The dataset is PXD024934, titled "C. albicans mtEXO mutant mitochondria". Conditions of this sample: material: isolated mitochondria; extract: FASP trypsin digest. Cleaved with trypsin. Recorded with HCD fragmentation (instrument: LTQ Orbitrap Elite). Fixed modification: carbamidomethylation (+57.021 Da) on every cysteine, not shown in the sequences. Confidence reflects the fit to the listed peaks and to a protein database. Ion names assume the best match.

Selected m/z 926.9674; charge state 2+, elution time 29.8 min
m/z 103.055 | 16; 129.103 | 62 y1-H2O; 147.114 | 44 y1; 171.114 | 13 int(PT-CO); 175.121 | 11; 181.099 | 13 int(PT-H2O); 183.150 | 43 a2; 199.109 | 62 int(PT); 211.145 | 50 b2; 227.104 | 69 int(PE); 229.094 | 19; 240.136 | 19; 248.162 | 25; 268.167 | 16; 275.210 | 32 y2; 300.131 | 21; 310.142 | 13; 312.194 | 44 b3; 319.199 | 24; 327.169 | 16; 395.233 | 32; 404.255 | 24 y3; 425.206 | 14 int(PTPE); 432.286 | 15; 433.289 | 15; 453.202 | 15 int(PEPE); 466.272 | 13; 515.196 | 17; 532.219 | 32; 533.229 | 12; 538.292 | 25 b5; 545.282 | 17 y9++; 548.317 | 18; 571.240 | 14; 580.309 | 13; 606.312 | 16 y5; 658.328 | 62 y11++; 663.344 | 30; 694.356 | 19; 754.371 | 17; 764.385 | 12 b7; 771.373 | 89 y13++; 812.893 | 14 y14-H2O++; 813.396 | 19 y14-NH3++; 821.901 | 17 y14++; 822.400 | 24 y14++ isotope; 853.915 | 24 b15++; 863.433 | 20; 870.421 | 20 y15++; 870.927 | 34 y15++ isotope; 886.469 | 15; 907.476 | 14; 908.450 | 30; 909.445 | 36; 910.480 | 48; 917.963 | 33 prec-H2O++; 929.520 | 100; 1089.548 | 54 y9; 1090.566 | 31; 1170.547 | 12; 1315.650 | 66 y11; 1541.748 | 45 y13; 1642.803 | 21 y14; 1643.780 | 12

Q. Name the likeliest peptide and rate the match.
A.
  LPTPEPEPEKESDEKK (confidence 0.99)

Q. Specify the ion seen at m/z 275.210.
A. At m/z 275.210: y2, corresponding to the last 2 residues (KK), charge 1+.

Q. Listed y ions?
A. y1, y2, y3, y5, y9, y11, y13, y14 and y15.

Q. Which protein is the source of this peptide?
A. NADH dehydrogenase [ubiquinone] iron-sulfur protein 3, mitochondrial (ALI1, A0A1D8PJ73), residues 264 to 279.

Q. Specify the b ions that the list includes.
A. b2, b3, b5, b7 and b15.